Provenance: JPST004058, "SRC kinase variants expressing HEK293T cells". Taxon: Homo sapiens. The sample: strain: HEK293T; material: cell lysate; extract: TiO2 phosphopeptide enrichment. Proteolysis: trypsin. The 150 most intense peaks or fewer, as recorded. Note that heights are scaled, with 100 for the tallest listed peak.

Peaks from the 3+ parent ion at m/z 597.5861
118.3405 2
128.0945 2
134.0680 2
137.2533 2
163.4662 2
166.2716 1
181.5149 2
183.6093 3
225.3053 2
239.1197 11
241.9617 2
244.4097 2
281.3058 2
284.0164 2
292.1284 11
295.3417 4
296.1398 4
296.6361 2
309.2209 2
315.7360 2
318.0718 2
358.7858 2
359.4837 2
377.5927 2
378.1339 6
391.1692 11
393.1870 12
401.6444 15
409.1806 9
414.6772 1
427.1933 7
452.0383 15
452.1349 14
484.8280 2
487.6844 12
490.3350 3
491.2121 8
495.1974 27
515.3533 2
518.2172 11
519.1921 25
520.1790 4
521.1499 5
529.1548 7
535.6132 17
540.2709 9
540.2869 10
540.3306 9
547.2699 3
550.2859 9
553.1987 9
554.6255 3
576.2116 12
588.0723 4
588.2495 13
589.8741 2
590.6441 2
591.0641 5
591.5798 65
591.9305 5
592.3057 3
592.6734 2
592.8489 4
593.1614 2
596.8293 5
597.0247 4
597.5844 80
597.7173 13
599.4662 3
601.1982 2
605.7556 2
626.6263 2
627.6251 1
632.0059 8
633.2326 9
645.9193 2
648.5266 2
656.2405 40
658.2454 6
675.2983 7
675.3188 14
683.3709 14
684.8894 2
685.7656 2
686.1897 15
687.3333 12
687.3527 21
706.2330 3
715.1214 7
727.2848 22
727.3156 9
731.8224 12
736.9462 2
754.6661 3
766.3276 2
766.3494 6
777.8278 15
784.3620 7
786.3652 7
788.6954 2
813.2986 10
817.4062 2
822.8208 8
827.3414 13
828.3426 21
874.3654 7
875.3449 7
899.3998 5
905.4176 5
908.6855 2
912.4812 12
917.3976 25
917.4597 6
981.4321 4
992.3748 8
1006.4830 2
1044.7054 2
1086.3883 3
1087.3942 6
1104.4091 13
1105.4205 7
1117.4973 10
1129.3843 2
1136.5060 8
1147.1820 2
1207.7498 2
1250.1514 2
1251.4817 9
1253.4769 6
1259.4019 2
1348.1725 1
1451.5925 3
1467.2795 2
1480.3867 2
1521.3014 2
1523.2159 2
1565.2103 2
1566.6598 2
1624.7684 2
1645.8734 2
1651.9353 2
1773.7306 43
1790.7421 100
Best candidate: HTTSIFDDFAHY(+79.97)EK
Match probability: 99%
Precursor error: +0.9 ppm
Backbone bonds with an ion: 12 of 13
Precursor neutral mass: 1789.736 Da
Explained peaks: y3 (519.1921), y4 (656.2405), y5 (727.2848), y6 (874.3654), y7++ (495.1974), y8 (1104.4091), y9 (1251.4817), y11 (1451.5925), y12+++ (518.2172), y13++ (827.3414), b4 (427.1933), b5 (540.2709), b6 (687.3527), b8 (917.3976), b13++ (822.8208), y8-H2O (1086.3883), y8-NH3 (1087.3942), b4-H2O (409.1806), b7-H2O (784.3620), b8-H2O (899.3998), b10-H2O (1117.4973), precursor-H2O+++ (591.5798), precursor+++ (597.5844), precursor (1790.7421), int. FDD (378.1339), int. AHY(+79.97) (452.1349), int. IFDD (491.2121), y8 isotope (1105.4205)